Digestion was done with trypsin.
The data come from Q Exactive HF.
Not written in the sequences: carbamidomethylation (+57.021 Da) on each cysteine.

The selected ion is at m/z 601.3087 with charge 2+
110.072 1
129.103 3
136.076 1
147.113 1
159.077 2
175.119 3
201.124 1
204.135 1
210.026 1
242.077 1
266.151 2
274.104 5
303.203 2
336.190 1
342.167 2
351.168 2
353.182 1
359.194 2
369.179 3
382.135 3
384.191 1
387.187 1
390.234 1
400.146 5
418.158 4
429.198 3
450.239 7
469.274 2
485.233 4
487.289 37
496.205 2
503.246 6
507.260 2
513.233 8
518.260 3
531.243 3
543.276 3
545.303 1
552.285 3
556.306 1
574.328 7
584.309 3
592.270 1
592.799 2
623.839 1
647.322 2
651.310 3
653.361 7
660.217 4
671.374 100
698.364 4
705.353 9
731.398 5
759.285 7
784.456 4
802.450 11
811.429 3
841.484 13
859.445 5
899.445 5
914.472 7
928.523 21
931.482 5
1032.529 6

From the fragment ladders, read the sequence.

The precursor sits at m/z 601.3087 with charge 2+, so the neutral mass is 1200.603 Da.

y series read C-terminus first; origin at water plus a proton (19.018):
y1 147.113: +128.095 = K
y2 204.135: +57.022 = G
y3 303.203: +99.068 = V
y4 390.234: +87.031 = S
y5 487.289: +97.055 = P
y7 671.374: +184.085 = a gap that could be P + S
y8 784.456: +113.082 = L/I
y9 841.484: +57.028 = G
From the final y ion to the whole peptide (MH+): 360.13 = a gap, not read here

Reading the b ions from the N-terminus, with a proton (1.007) as the start:
b2 159.077: +158.070 = a gap that could be A + S, or G + T
b3 274.104: +115.027 = D
b5 418.158: +144.054 = a gap that could be G + S
b6 531.243: +113.085 = L/I

Joining the ladders at b 274.104 and y 841.484: 87.03 = S

Reading, N- to C-terminus: <gap 158.070>DSGL<gap 184.085>PSVGK (unresolved stretches are given as masses). I and L are not distinguished.

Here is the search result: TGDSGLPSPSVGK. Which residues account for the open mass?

TG weighs 158.069, for the gap of 158.070.
PS weighs 184.085, for the gap of 184.085.
The whole peptide comes to 1200.599 Da, against 1200.603 measured.

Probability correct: 99%
Annotated peaks: y1-H2O 129.103; y1 147.113; b2 159.077; y2 204.135; b3 274.104; y3 303.203; y7 2+ 336.190; int. PSPS 369.179; y4 390.234; b5-H2O 400.146; b5 418.158; y5-H2O 469.274; y5 487.289; a6 503.246; b6-H2O 513.233; b6 531.243; y6-H2O 556.306; precursor-NH3 2+ 592.799; y7-H2O 653.361; y7 671.374; y8 784.456; y9 841.484